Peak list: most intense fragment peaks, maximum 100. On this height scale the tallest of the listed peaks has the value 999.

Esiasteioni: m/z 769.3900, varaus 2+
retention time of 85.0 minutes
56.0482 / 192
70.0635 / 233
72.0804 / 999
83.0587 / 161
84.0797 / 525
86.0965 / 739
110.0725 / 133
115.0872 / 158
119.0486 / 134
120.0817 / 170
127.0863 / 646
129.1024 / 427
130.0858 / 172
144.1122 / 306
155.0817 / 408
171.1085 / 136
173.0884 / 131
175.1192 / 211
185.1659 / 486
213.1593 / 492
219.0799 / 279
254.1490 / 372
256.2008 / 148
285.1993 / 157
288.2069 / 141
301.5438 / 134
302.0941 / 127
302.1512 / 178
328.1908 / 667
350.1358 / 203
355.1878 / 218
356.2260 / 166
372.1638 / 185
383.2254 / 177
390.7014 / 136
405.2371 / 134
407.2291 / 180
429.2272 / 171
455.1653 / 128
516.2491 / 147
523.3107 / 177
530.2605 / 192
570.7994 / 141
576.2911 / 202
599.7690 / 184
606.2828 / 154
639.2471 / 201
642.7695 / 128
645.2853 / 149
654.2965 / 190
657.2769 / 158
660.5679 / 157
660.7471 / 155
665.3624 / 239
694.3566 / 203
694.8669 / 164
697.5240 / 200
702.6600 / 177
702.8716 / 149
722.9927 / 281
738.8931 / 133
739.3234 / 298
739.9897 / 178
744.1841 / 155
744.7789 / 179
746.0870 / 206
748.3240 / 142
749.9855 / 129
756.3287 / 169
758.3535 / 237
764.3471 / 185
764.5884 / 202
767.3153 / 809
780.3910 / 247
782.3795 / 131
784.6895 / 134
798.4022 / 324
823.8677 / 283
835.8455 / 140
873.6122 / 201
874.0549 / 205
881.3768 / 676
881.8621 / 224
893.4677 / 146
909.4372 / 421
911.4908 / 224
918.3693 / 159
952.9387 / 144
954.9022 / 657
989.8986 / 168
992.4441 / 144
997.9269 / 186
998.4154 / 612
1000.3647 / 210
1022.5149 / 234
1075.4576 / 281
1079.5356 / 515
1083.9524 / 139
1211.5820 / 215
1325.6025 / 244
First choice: VLDMGLEDTEFLR (99%)
Modified residues: none; Formula: C67H108N16O23S; Precursor mass error: +10.4 ppm; Matched intensity: 26%; Bond coverage: 9 of 12; Protein match: Dimethyl sulfoxide reductase (dmsA, I3R6N6); Species: Haloferax mediterranei; Observed mass: 1536.765 Da
Annotated peaks: 175.1192 -> y1; 288.2069 -> y2; 665.3624 -> y5; 780.3910 -> y6; 390.7014 -> y6^2; 909.4372 -> y7; 1022.5149 -> y8; 1079.5356 -> y9; 1325.6025 -> y11; 213.1593 -> b2; 328.1908 -> b3; 516.2491 -> b5; 654.2965 -> y11-H2O^2; 185.1659 -> a2; 302.1512 -> internal-MGL; 72.0804 -> immonium V; 86.0965 -> immonium L/I; 120.0817 -> immonium F

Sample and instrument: Sample from Haloferax mediterranei ATCC 33500. Recorded for this sample: strain: R-4 (ATCC 33500); material: membrane fraction (detergent micelles); genotype: wild type; treatment: anaerobic with 50 mM nitrate (denitrifying); time: 6 days anaerobic incubation; medium: 20% salt water with 0.5% yeast extract; extract: Triton X-100 solubilised membrane proteins; method: reversed-phase peptide LC, positive ESI QTOF, Auto MS/MS. Protease: trypsin. The peptide ions were fragmented by CID.